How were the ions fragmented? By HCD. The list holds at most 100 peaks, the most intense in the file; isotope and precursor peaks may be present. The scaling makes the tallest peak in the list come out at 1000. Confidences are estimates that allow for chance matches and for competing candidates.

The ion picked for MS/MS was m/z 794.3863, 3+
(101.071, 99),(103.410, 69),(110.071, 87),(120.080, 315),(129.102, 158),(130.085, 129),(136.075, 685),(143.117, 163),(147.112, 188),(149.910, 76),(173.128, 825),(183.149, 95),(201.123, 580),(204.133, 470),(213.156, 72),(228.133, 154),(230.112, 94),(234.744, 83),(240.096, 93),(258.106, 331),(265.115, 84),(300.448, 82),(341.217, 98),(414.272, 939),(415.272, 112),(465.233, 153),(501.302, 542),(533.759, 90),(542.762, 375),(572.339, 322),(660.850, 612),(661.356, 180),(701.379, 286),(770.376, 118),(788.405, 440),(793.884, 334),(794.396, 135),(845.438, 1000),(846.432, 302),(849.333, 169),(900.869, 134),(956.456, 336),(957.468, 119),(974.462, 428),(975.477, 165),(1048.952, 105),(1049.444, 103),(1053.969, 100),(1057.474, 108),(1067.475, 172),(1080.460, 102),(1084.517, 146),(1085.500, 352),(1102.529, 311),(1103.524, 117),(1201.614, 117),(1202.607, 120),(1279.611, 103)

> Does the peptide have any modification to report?
Nope.

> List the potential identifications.
#1 SIYTQSGENSLVQEGSEASPIGK | confident

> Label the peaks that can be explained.
* 845.44 = y9
* 414.27 = y4
* 173.13 = a2
* 136.08 = Y immonium
* 201.12 = b2
* 501.30 = y5
* 204.13 = y2
* 788.41 = y8
* 974.46 = y10
* 542.76 = y11-H2O++
* 1085.50 = y11-NH3
* 956.46 = y10-H2O
* 258.11 = int(QE)
* 572.34 = y6
* 1102.53 = y11
* 701.38 = y7
* 147.11 = y1
* 1067.48 = b10
* 129.10 = y1-H2O
* 228.13 = int(VQ)
* 465.23 = b4
* 1084.52 = y11-H2O
* 130.09 = y1-NH3
* 1202.61 = y12 isotope
* 1201.61 = y12
* 1103.52 = y11 isotope
* 415.27 = y4 isotope
* 1279.61 = b12
* 101.07 = Q immonium
* 341.22 = int(LVQ)
* 230.11 = int(TQ)
* 240.10 = int(QE-H2O)
* 265.12 = int(YT)

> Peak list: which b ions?
b2, b4, b10 and b12.

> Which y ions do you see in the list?
y1, y2, y4, y5, y6, y7, y8, y9, y10, y11 and y12.

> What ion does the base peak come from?
The peak at m/z 845.438 is the ion y9, which here means the last 9 residues (GSEASPIGK), charge 1+.

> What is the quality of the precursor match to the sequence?
That is an error of -1.0 ppm, since the calculated m/z is 794.3871.